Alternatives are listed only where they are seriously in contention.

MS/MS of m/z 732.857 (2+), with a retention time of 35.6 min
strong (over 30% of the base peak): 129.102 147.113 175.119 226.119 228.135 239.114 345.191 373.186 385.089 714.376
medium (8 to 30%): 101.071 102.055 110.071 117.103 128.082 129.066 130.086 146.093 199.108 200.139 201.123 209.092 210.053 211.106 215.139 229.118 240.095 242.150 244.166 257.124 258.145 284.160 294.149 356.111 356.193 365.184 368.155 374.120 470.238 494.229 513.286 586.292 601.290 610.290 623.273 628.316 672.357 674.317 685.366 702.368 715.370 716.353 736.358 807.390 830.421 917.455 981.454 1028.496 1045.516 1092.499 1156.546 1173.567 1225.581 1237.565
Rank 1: VQQQSSALEEAM(ox)K (confident, 99%)
Calculated monoisotopic mass: 1463.6926 Da
Matched intensity: 38%
Cleavages seen: 10 of 12
Stretches of unproven order: V1-Q2
Peak labels: imm. Q at 101.071, imm. E at 102.055, y1-H2O at 129.102, y1-NH3 at 130.086, y1 at 147.113, a2 at 200.139, b2-NH3 at 211.106, b2 at 228.135, y2 at 294.149, b3 at 356.193, y3 at 365.184, y4 at 494.229, y11-H2O^2 at 610.290, y5 at 623.273, y6-CH4SO at 672.357, y12-H2O^2 at 674.317, y6 at 736.358, y7 at 807.390, y9-CH4SO at 917.455, y9 at 981.454, y10-CH4SO at 1045.516, y10-NH3 at 1092.499, y11 at 1237.565

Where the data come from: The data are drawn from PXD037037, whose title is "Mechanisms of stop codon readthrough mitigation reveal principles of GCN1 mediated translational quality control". Species listed for the study: Caenorhabditis elegans and Homo sapiens. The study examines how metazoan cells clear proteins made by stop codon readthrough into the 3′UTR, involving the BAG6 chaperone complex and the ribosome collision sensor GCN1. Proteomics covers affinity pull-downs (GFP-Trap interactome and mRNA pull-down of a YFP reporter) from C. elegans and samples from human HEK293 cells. Protein digestion was performed with trypsin. Fragmentation was carried out by HCD, with Q Exactive HF as the instrument.